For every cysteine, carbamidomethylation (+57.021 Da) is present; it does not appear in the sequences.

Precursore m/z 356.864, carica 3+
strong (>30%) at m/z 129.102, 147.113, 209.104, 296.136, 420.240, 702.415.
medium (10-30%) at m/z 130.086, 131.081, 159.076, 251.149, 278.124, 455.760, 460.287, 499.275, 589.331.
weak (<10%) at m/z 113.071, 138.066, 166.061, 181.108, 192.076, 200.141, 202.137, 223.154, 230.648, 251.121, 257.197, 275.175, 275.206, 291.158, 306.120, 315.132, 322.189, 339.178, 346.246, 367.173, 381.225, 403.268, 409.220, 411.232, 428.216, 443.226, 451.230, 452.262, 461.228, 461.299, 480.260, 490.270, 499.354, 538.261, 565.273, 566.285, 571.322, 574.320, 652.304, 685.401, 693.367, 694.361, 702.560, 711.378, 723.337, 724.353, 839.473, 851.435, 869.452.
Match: ASAHLEGGAKK
Probability correct: 99%
Lower-ranked matches: -
PTMs: none | Matched intensity: 84% | Bonds covered: 10 of 10 | Neutral mass: 1067.570 Da
Matched peaks: 147.113 y1, 275.206 y2, 346.246 y3, 403.268 y4, 202.137 y4++, 460.287 y5, 230.648 y5++, 589.331 y6, 702.415 y7, 839.473 y8, 420.240 y8++, 455.760 y9++, 499.275 y10++, 159.076 b2, 367.173 b4, 480.260 b5, 723.337 b8, 129.102 y1-H2O, 130.086 y1-NH3, 257.197 y2-H2O, 571.322 y6-H2O, 411.232 y8-H2O++, 490.270 y10-H2O++, 131.081 a2, 339.178 a4, 452.262 a5, 181.108 int AH-CO, 200.141 int AK, 209.104 int AH, 223.154 int HL-CO, 251.149 int HL, 278.124 int SAH-H2O, 296.136 int SAH, 315.132 int EGGA, 322.189 int AHL, 409.220 int SAHL, 451.230 int AHLE

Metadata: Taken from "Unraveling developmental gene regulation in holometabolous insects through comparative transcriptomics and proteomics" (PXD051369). The sample was prepared from Bombyx mori. Sample details: material: whole animal; time: egg, freshly laid (white); stage: egg. Protein digestion was performed with trypsin. The instrument in this experiment was Orbitrap Exploris 480; ions were fragmented by HCD.